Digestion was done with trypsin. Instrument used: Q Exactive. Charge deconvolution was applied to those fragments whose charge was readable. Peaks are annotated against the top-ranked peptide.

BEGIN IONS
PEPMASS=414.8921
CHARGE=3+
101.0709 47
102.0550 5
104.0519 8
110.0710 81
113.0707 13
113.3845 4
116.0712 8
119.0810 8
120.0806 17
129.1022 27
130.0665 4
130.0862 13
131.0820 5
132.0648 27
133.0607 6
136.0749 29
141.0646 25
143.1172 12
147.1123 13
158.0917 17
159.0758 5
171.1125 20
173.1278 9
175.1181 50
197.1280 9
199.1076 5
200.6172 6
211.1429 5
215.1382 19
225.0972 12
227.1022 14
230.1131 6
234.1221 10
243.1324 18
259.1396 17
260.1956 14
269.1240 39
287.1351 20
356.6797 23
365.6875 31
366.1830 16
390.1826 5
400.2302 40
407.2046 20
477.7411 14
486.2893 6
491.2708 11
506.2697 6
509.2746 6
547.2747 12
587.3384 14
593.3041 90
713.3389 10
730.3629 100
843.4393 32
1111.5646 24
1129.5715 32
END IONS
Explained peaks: 175.1181 y_1 +R, 407.2046 y_3 +MT, 506.2697 y_4 +V, 593.3041 y_5 +S, 730.3629 y_6 +H, 365.6875 y_6^2+, 843.4393 y_7 +L, 1129.5715 y_10 +GTQ, 171.1125 b_2 +IG, 158.0917 y_1-NH3, 259.1396 y_2-NH3, 390.1826 y_3-NH3, 713.3389 y_6-NH3, 356.6797 y_6-H2O^2+, 477.7411 y_8-NH3^2+, 1111.5646 y_10-H2O, 143.1172 a_2, 131.0820 GT-CO internal, 141.0646 GT-H2O internal, 159.0758 GT internal, 225.0972 HS internal, 230.1131 TQ internal, 269.1240 GTQ-H2O internal, 287.1351 GTQ internal, 101.0709 immonium Q, 104.0519 immonium M, 110.0710 immonium H
Plausible peptides:
- IGTQLHSVMTR (99%)
PTMs: none
Molecular formula: C52H91N17O16S
Share of listed intensity explained: 66%
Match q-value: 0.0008
Stretches of unproven order: T3-Q4, M9-T10